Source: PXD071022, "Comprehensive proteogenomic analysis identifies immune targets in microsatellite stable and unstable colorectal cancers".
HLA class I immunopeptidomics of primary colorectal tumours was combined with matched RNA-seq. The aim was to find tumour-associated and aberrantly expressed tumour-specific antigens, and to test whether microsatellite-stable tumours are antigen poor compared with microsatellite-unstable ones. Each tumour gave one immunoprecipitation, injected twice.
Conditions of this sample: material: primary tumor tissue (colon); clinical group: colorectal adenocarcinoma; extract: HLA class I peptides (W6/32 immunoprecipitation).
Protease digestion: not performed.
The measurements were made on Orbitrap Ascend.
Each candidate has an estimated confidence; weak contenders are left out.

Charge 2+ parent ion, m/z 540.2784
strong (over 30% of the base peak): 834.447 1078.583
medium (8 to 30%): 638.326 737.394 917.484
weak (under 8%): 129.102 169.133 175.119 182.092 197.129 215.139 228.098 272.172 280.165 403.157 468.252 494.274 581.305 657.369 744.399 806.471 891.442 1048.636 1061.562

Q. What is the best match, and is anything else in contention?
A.
- GSTPVGSGVYR: 99%

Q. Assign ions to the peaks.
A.
m/z 175.119: y1
m/z 494.274: y4
m/z 581.305: y5
m/z 638.326: y6
m/z 737.394: y7
m/z 834.447: y8
m/z 468.252: y9 2+
m/z 917.484: y9-H2O
m/z 228.098: b3-H2O
m/z 169.133: internal PV-CO
m/z 197.129: internal PV

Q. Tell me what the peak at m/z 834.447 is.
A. Identity of m/z 834.447: y8 - the last 8 residues (PVGSGVYR), charge 1+.

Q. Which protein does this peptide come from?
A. Splicing factor 1 (SF1, Q15637), residues 452 to 462.